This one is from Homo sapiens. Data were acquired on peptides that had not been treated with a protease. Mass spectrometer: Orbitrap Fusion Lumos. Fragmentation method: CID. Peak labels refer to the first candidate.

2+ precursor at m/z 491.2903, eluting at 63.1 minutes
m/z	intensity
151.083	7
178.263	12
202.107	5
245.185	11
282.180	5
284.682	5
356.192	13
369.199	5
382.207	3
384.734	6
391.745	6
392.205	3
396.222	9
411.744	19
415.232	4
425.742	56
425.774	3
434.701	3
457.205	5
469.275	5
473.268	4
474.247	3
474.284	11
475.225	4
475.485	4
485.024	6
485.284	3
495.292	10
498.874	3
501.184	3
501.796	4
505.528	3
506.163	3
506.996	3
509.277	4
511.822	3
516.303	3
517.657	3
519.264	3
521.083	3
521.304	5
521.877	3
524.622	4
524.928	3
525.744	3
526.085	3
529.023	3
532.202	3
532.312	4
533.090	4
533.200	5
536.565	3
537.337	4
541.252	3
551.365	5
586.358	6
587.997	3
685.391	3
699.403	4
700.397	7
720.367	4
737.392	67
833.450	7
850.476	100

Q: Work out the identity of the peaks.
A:
245.185	y2
586.358	y6
700.397	y7
282.180	b3
396.222	b4
495.292	b5
737.392	b8
850.476	b9
720.367	b8-17
833.450	b9-17
356.192	internal-GGQI
382.207	internal-PANV

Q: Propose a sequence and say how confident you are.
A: LPANVGGQIL [99%]